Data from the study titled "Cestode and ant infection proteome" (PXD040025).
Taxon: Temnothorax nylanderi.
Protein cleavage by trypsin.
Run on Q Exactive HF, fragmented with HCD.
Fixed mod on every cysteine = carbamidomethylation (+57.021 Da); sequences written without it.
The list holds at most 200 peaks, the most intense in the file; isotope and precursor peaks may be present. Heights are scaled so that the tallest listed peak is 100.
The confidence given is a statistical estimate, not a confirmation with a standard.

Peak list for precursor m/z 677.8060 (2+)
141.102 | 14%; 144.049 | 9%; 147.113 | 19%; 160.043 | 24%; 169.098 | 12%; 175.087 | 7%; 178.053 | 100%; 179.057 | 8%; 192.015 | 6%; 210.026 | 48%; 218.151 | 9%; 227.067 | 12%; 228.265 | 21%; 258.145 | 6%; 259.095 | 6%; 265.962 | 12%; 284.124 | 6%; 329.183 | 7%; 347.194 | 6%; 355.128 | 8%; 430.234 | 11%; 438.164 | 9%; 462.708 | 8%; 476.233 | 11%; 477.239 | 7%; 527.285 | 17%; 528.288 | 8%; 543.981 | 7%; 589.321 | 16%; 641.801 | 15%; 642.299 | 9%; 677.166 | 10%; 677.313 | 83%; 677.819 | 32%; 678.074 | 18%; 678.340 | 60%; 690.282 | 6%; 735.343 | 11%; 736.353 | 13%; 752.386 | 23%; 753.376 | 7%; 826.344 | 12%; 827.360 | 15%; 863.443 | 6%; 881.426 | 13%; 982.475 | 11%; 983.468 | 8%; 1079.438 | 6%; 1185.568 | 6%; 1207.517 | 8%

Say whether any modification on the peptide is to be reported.
No, none.

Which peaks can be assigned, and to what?
y_1 +K (147.11) | y_2 +A (218.15) | y_3 +E (347.19) | y_4 +E (476.23) | y_5 +L (589.32) | y_6 +Y (752.39) | y_7 +E (881.43) | y_8 +T (982.48) | y_3-H2O (329.18) | b_2-H2O (227.07) | b_3-H2O (355.13) | y_4 isotope (477.24)

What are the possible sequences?
EDQTEYLEEAK (prob. 0.99)

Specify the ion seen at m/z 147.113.
Identity of m/z 147.113: y_1 - the last residue (K), charge 1+.

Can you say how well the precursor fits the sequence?
m/z calculated: 677.8041. Resulting error: +2.8 ppm.

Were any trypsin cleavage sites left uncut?
None.

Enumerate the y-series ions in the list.
y1, y2, y3, y4, y5, y6, y7 and y8.